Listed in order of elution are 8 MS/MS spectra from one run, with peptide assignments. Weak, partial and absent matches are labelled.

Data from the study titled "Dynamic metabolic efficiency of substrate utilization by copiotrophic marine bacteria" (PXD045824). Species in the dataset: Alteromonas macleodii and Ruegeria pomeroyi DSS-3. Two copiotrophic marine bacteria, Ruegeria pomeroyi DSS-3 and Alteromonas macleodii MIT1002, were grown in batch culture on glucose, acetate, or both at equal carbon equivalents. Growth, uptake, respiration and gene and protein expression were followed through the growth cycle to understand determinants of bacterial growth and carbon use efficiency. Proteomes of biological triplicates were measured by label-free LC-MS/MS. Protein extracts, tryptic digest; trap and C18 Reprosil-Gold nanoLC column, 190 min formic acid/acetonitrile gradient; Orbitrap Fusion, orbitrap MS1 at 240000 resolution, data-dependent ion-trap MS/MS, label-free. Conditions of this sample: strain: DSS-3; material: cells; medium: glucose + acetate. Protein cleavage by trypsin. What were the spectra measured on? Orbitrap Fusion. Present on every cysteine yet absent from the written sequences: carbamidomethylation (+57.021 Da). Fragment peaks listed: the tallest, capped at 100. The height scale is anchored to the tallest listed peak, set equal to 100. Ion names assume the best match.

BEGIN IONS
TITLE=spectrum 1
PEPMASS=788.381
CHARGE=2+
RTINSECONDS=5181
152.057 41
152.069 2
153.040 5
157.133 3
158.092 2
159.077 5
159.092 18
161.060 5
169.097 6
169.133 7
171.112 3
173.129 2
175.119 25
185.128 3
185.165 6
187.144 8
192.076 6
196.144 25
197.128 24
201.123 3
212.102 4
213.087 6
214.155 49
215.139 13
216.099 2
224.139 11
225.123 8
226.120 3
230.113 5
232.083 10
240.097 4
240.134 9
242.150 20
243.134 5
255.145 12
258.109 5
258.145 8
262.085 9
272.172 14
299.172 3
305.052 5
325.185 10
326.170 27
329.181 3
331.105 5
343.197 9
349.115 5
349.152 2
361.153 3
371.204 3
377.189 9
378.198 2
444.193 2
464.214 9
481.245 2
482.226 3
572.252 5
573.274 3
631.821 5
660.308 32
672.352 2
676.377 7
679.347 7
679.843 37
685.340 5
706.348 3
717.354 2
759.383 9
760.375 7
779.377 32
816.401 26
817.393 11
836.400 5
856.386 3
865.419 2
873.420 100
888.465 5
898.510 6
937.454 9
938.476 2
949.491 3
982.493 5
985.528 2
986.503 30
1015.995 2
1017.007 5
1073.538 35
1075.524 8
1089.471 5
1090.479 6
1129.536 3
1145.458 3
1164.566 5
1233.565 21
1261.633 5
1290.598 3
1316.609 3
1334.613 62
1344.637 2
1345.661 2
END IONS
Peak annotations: 175.119 [y1 +R]; 272.172 [y2 +P]; 225.123 [b2 +[-17.0265]-QI]; 326.170 [b3 +T]; 158.092 [y1-NH3]; 255.145 [y2-NH3]; 573.274 [y5-NH3]; 660.308 [y6-NH3]; 759.383 [y7-NH3]; 816.401 [y8-NH3]; 873.420 [y9-NH3]; 985.528 [y10-H2O]; 986.503 [y10-NH3]; 1073.538 [y11-NH3]; 1233.565 [y12-NH3]; 1334.613 [y13-NH3]; 197.128 [a2]; 779.377 [prec-H2O^2+]; 171.112 [internal LG]; 173.129 [internal SL-CO]; 187.144 [internal IT-CO]; 201.123 [internal SL]; 215.139 [internal IT]; 240.134 [internal SLG-H2O]; 258.145 [internal SLG]; 262.085 [internal TC]; 331.105 [internal TCS-H2O]; 349.115 [internal TCS]; 361.153 [internal CSL]
ID: [-17.0265]-QITCSLGGVSNGFPR
Conf.: 0.80
Alternatives: something unlisted, probability 0.20

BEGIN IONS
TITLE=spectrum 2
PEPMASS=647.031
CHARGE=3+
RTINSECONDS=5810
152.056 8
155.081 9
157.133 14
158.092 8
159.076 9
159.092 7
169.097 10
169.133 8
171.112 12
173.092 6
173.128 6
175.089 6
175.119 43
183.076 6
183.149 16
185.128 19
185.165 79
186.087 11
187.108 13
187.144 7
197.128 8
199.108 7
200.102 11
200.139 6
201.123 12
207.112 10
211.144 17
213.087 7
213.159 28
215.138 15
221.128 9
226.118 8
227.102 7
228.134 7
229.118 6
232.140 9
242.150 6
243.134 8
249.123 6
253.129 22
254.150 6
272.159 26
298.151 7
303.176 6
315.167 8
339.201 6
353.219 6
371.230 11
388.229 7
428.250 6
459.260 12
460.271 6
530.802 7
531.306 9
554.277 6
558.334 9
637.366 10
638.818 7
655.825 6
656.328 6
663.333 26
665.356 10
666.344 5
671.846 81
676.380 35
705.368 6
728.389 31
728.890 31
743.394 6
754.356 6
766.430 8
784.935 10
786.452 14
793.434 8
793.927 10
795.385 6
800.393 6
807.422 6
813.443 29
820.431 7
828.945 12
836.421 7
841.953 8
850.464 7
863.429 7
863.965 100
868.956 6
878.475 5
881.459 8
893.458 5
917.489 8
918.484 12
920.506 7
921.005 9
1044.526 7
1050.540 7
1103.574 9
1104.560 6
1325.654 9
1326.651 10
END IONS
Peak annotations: 175.119 [y1 +R]; 232.140 [y2 +G]; 303.176 [y3 +A]; 863.429 [y8]; 671.846 [y12^2+]; 728.389 [y13^2+ +L]; 784.935 [y14^2+ +L]; 813.443 [y15^2+ +G]; 863.965 [y16^2+ +T]; 920.506 [y17^2+ +I]; 213.159 [b2 +VI]; 371.230 [b4 +TG]; 158.092 [y1-NH3]; 1325.654 [y12-NH3]; 663.333 [y12-NH3^2+]; 353.219 [b4-H2O]; 558.334 [b11-H2O^2+]; 185.165 [a2]; 254.150 [internal ITG-H2O]; 272.159 [internal ITG]; 728.890 [y13^2+ M+1]; 921.005 [y17^2+ M+1]; 1326.651 [y12-NH3 M+1]
ID: VITGLLPPREGEINFAGR
Conf.: 0.99
Cleavages seen: 10 of 17; Species: Ruegeria pomeroyi

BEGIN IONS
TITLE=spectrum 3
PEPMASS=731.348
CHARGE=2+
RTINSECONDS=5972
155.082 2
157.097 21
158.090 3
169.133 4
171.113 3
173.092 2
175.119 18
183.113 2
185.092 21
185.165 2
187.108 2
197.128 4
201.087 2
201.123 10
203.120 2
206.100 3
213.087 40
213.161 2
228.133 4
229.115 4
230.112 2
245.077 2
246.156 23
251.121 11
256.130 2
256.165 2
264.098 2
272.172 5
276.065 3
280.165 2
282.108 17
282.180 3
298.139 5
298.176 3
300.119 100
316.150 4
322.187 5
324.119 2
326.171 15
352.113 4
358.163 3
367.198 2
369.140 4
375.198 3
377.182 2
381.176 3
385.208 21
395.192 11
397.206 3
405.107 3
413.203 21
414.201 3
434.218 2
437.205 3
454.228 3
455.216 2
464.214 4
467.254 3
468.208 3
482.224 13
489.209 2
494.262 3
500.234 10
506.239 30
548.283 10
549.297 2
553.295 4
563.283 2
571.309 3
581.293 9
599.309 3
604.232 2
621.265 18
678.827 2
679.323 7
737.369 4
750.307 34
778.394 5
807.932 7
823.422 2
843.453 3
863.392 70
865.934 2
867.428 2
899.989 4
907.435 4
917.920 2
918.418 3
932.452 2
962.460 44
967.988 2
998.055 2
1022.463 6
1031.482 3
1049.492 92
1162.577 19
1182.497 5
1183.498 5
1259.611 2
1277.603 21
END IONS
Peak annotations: 175.119 [y1 +R]; 246.156 [y2 +A]; 375.198 [y3 +E]; 506.239 [y4 +M]; 621.265 [y5 +D]; 750.307 [y6 +E]; 863.392 [y7 +I]; 962.460 [y8 +V]; 1049.492 [y9 +S]; 1162.577 [y10 +L]; 1277.603 [y11 +D]; 185.092 [b2 +SP]; 300.119 [b3 +D]; 413.203 [b4 +L]; 500.234 [b5 +S]; 599.309 [b6 +V]; 158.090 [y1-NH3]; 489.209 [y4-NH3]; 1031.482 [y9-H2O]; 678.827 [y12-H2O^2+]; 679.323 [y12-NH3^2+]; 282.108 [b3-H2O]; 395.192 [b4-H2O]; 482.224 [b5-H2O]; 581.293 [b6-H2O]; 823.422 [b8-H2O]; 157.097 [a2]; 385.208 [a4]; 571.309 [a6]; 173.092 [internal EA-CO]; 183.113 [internal LS-H2O]; 185.165 [internal VI-CO]; 187.108 [internal SV]; 201.087 [internal EA]; 201.123 [internal LS]; 213.087 [internal PD]; 213.161 [internal VI]; 245.077 [internal ED]; 298.139 [internal DLS-H2O]; 316.150 [internal DLS]; 326.171 [internal PDL]; 358.163 [internal IED]
ID: SPDLSVIEDMEAR
Conf.: 0.99
Cleavages seen: 11 of 12; Species: Ruegeria pomeroyi

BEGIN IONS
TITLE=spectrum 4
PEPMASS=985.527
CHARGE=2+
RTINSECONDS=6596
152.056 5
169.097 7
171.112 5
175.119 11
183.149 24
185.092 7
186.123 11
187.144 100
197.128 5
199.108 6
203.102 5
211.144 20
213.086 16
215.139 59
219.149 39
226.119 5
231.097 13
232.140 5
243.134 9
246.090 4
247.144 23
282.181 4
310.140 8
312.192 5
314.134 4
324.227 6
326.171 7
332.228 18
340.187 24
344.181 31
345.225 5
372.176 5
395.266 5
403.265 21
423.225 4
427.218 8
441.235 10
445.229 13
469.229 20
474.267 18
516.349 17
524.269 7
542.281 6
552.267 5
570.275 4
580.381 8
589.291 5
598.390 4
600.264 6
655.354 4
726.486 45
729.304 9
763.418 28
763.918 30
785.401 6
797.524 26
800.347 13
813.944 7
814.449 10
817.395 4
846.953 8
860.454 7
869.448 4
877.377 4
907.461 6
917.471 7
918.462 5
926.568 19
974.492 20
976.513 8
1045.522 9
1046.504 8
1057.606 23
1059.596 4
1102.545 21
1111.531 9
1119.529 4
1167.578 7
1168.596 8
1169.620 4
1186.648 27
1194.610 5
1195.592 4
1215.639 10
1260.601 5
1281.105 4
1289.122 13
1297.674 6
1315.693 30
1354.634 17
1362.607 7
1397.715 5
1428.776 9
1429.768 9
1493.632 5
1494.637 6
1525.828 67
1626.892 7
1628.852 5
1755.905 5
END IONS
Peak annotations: 332.228 [y3 +GKK]; 403.265 [y4 +A]; 516.349 [y5 +L]; 726.486 [y7 +PI]; 797.524 [y8 +A]; 926.568 [y9 +E]; 1057.606 [y10 +M]; 1186.648 [y11 +E]; 1315.693 [y12 +E]; 1428.776 [y13 +L]; 1525.828 [y14 +P]; 763.418 [y14^2+]; 813.944 [y15^2+ +T]; 1755.905 [y16 +E]; 215.139 [b2 +TI]; 344.181 [b3 +E]; 445.229 [b4 +T]; 542.281 [b5 +P]; 1169.620 [y11-NH3]; 1297.674 [y12-H2O]; 197.128 [b2-H2O]; 326.171 [b3-H2O]; 427.218 [b4-H2O]; 524.269 [b5-H2O]; 187.144 [a2]; 169.097 [internal AP]; 171.112 [internal TP-CO]; 183.149 [internal PL-CO]; 186.123 [internal GK]; 199.108 [internal TP]; 203.102 [internal ET-CO]; 211.144 [internal PL]; 213.086 [internal ET-H2O]; 231.097 [internal ET]; 243.134 [internal IE]; 282.181 [internal API]; 312.192 [internal TPL]; 324.227 [internal PIL]; 340.187 [internal PLE]; 372.176 [internal LEE]; 395.266 [internal APIL]; 441.235 [internal IETP]; 469.229 [internal PLEE]; 580.381 [internal PILAGK]; 763.918 [y14^2+ M+1]; 814.449 [y15^2+ M+1]; 1429.768 [y13 M+1]
ID: TIETPLEEMEAPILAGKK
Conf.: 0.99
Cleavages seen: 13 of 17; Species: Ruegeria pomeroyi
Looks chimeric with: FVMGGELEYDRVNNDLGAGGGTLDEIGR, 3+, precursor 985.47. Ions: 175.119 [y1]; 232.140 [y2]; 247.144 [b2]; 345.225 [y3]; 474.267 [y4]; 589.291 [y5]; 917.471 [y9]; 974.492 [y10]; 1045.522 [y11]; 1102.545 [y12]; 1215.639 [y13]

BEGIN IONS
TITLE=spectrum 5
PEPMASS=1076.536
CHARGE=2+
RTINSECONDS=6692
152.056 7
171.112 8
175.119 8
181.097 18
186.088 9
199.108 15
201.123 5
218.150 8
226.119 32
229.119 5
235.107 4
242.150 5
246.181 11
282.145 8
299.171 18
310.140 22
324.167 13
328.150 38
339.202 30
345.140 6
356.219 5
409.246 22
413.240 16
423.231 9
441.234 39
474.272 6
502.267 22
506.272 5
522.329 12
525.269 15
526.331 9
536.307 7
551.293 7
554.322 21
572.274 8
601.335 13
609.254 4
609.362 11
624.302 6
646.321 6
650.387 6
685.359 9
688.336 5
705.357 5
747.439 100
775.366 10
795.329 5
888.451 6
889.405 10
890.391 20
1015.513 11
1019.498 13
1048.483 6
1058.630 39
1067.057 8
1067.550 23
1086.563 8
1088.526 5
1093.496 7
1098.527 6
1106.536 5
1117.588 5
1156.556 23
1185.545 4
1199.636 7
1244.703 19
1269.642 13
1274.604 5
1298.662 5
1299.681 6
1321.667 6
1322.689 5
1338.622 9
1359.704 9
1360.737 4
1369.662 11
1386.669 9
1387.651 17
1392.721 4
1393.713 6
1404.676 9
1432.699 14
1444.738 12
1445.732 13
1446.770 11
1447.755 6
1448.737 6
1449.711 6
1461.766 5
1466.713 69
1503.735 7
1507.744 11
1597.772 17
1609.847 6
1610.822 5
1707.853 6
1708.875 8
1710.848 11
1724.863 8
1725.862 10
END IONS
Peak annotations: 175.119 [y1 +R]; 646.321 [y7]; 775.366 [y8 +E]; 888.451 [y9 +I]; 1019.498 [y10 +M]; 1156.556 [y11 +H]; 1269.642 [y12 +L]; 1432.699 [y13 +Y]; 1503.735 [y14 +A]; 229.119 [b2 +LD]; 572.274 [y6-NH3]; 201.123 [a2]
ID: LDSYGLAYLHMIEGQTGGAR
Conf.: 0.90
Cleavages seen: 10 of 19; Species: Ruegeria pomeroyi
Looks chimeric with: QGIKDYSDWPTIPQLYVK, 2+, precursor 1076.06. Ions: 186.088 [b2]; 246.181 [y2]; 299.171 [b3]; 409.246 [y3]; 522.329 [y4]; 650.387 [y5]; 705.357 [b6]; 747.439 [y6]; 1058.630 [y9]; 1093.496 [b9]; 1244.703 [y10]; 1404.676 [b12]; 1446.770 [y12]; 1724.863 [y14]

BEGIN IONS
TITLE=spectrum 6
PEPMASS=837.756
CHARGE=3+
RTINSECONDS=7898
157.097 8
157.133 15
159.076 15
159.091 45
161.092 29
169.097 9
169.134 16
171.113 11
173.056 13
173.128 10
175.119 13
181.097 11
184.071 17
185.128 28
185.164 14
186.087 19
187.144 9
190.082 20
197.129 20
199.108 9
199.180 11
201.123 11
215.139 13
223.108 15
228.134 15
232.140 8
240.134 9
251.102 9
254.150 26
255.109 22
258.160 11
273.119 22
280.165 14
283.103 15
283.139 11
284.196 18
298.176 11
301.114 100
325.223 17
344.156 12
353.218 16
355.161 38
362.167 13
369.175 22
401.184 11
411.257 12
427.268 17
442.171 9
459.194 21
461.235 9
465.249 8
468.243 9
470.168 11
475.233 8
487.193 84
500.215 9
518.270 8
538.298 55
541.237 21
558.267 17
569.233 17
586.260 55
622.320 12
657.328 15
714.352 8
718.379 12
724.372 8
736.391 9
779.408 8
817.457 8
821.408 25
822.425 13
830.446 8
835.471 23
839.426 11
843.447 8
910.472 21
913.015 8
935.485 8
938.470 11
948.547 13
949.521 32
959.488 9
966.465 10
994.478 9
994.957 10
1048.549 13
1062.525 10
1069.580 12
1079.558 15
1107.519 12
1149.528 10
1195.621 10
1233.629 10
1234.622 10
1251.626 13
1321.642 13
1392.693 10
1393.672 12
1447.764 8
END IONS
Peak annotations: 161.092 [y2 +AA]; 362.167 [y5 +GGS]; 461.235 [y6 +V]; 173.056 [b2 +DG]; 301.114 [b3 +Q]; 487.193 [b4 +W]; 586.260 [b5 +V]; 938.470 [b9]; 1321.642 [b13]; 344.156 [y5-H2O]; 283.103 [b3-H2O]; 470.168 [b4-NH3]; 569.233 [b5-NH3]; 273.119 [a3]; 558.267 [a5]; 910.472 [a9]; 254.150 [internal PVG]; 280.165 [internal PTV-H2O]; 283.139 [internal GQP]; 298.176 [internal PTV]; 353.218 [internal VPVG]; 411.257 [internal PTVL]; 538.298 [internal PVGVGQ]; 657.328 [internal PTVLMD]; 159.091 [immonium W]
ID: DGQWVPVGVGQPTVLMDGLTVGGSAA
Conf.: 0.90
Cleavages seen: 9 of 25; Species: Ruegeria pomeroyi

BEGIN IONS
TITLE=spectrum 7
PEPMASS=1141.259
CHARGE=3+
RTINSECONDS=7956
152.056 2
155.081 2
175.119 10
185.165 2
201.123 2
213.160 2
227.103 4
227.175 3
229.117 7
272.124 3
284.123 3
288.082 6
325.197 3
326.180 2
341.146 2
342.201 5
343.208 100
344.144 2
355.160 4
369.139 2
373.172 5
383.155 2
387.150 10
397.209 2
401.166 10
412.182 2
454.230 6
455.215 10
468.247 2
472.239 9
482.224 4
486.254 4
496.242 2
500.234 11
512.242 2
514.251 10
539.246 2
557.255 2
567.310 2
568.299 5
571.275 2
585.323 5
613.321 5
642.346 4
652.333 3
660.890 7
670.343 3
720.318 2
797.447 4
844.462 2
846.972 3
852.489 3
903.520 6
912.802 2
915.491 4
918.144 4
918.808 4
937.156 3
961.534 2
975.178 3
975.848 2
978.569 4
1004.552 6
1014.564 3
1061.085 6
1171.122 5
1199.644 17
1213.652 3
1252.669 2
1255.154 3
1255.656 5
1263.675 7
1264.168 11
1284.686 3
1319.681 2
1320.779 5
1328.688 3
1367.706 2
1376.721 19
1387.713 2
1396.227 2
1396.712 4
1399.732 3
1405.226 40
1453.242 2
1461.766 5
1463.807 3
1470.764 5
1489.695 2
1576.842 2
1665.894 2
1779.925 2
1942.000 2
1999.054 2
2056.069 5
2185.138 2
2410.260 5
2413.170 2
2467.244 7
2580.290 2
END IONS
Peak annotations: 175.119 [y1 +R]; 343.208 [y3 +PA]; 642.346 [y6 +LAD]; 852.489 [y8 +PL]; 1320.779 [y12]; 660.890 [y12^2+]; 797.447 [y15^2+ +ASD]; 846.972 [y16^2+ +V]; 903.520 [y17^2+ +I]; 1004.552 [y19^2+ +SD]; 1061.085 [y20^2+ +L]; 1171.122 [y22^2+ +GY]; 1199.644 [y23^2+ +G]; 1263.675 [y24^2+ +Q]; 1376.721 [y26^2+ +PE]; 1405.226 [y27^2+ +G]; 1461.766 [y28^2+ +L]; 272.124 [b3 +VGD]; 387.150 [b4 +D]; 500.234 [b5 +L]; 613.321 [b6 +L]; 670.343 [b7 +G]; 325.197 [y3-H2O]; 326.180 [y3-NH3]; 512.242 [y5-NH3]; 1576.842 [y15-NH3]; 1255.154 [y24-NH3^2+]; 1319.681 [y25-NH3^2+]; 1367.706 [y26-H2O^2+]; 1396.227 [y27-H2O^2+]; 1396.712 [y27-NH3^2+]; 1453.242 [y28-NH3^2+]; 369.139 [b4-H2O]; 482.224 [b5-H2O]; 652.333 [b7-H2O]; 472.239 [a5]; 585.323 [a6]; 155.081 [internal GP]; 185.165 [internal IV-CO]; 201.123 [internal LS]; 213.160 [internal IV]; 227.103 [internal PE]; 227.175 [internal LL]; 229.117 [internal DL]; 284.123 [internal GPE]; 288.082 [internal GDD]; 342.201 [internal DLL]; 344.144 [internal DDL]; 355.160 [internal PEQ]; 373.172 [internal VASD]; 397.209 [internal LGPE]; 401.166 [internal GDDL]; 412.182 [internal GPEQ]; 1255.656 [y24-NH3^2+ M+1]; 1264.168 [y24^2+ M+1]
ID: VGDDLLGPEQGGYLSDIVASDAQLRPLLADPAR
Conf.: 0.99
Cleavages seen: 18 of 32; Species: Ruegeria pomeroyi

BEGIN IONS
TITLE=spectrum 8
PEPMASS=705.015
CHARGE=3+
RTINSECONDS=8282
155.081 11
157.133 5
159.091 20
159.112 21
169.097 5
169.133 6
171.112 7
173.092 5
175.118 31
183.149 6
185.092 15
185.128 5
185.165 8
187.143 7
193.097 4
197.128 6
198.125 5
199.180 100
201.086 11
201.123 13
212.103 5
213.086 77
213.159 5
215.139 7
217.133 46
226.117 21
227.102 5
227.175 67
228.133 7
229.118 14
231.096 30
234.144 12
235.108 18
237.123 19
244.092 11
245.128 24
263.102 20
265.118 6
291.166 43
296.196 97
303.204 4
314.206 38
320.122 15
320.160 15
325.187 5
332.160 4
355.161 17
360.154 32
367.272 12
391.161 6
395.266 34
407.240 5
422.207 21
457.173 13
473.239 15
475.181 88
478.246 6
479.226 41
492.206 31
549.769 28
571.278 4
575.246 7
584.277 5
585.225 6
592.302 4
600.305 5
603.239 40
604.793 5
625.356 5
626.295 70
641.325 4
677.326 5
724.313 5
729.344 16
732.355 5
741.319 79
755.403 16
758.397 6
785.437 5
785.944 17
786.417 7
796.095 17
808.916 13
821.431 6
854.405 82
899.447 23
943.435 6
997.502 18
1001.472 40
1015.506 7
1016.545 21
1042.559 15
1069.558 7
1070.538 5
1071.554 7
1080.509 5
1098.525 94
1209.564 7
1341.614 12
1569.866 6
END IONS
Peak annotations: 234.144 [y2 +SK]; 291.166 [y3 +G]; 422.207 [y4 +M]; 479.226 [y5 +G]; 626.295 [y6 +F]; 741.319 [y7 +D]; 854.405 [y8 +L]; 1001.472 [y9 +F]; 1098.525 [y10 +P]; 549.769 [y10^2+]; 1341.614 [y12 +DQ]; 227.175 [b2 +LL]; 314.206 [b3 +S]; 625.356 [b6 +VPD]; 1015.506 [b9 +FDQ]; 1080.509 [y10-H2O]; 1209.564 [y11-NH3]; 604.793 [y11-H2O^2+]; 296.196 [b3-H2O]; 395.266 [b4-H2O]; 997.502 [b9-H2O]; 199.180 [a2]; 169.133 [internal VP-CO]; 185.092 [internal PD-CO]; 197.128 [internal VP]; 198.125 [internal QP-CO]; 201.123 [internal LS]; 213.086 [internal PD]; 217.133 [internal PF-CO]; 226.117 [internal QP]; 229.118 [internal LD]; 235.108 [internal DF-CO]; 244.092 [internal DQ]; 245.128 [internal PF]; 263.102 [internal DF]; 320.122 [internal DFG]; 360.154 [internal PDF]; 391.161 [internal FDQ]; 473.239 [internal PFLD]; 475.181 [internal PDFD]; 603.239 [internal PDFDQ]; 677.326 [internal PFLDFG]
ID: LLSVPDFDQPFLDFGMGSK
Conf.: 0.99
Cleavages seen: 13 of 18; Species: Ruegeria pomeroyi